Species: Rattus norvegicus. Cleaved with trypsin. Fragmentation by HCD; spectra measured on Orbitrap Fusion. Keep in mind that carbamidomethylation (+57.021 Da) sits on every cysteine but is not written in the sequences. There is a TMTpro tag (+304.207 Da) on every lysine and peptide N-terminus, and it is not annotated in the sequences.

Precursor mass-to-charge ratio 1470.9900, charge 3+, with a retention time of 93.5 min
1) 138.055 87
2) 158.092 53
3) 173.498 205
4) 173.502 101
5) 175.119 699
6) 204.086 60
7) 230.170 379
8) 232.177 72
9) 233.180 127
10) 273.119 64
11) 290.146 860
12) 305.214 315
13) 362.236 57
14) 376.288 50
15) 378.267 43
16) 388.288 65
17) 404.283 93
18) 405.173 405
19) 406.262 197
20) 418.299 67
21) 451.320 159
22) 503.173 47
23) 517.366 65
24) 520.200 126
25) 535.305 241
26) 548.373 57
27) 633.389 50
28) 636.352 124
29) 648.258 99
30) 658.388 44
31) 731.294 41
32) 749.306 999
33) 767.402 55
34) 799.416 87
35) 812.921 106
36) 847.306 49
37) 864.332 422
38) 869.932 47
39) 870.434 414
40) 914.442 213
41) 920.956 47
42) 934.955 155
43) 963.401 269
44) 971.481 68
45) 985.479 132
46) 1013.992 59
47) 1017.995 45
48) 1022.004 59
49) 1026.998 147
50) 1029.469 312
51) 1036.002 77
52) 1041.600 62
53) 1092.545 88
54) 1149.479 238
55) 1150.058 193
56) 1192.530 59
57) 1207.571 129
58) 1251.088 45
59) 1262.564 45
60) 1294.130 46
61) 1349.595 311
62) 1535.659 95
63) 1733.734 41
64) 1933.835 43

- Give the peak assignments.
  158.09 y1-NH3; 175.12 y1; 273.12 y2-NH3; 290.15 y2; 305.21 intact tag; 378.27 a1; 405.17 y3; 406.26 b1; 503.17 y4-NH3; 520.20 y4; 535.31 b2; 636.35 b3; 648.26 y5; 731.29 y6-H2O; 749.31 y6; 799.42 b4; 812.92 b8++; 847.31 y7-NH3; 864.33 y7; 870.43 b9++; 914.44 b5; 934.96 b10++; 963.40 y8; 985.48 b11++; 1027.00 b12-H2O++; 1029.47 b6; 1036.00 b12++; 1092.55 b13++; 1149.48 y9; 1150.06 b14++; 1192.53 b7; 1207.57 b15++; 1251.09 b16++; 1262.56 y10; 1349.60 y11; 1535.66 y13; 1733.73 y15-CH4SO; 1933.84 y17-CH4SO

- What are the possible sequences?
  {"TETYDDYKDETTIDDSIM(ox)DADSLWVDTQDDDR": "99%"}

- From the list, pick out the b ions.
  b1, b2, b3, b4, b5, b6, b7, b8, b9, b10, b11, b12, b13, b14, b15 and b16.

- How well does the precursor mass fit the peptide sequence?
  A theoretical m/z of 1470.9948 puts the error at -3.3 ppm.

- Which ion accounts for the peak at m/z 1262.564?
  The peak at m/z 1262.564 belongs to y10, i.e. the last 10 residues (LWVDTQDDDR), charge 1+.

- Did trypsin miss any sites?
  1, on the C-terminal side of K8.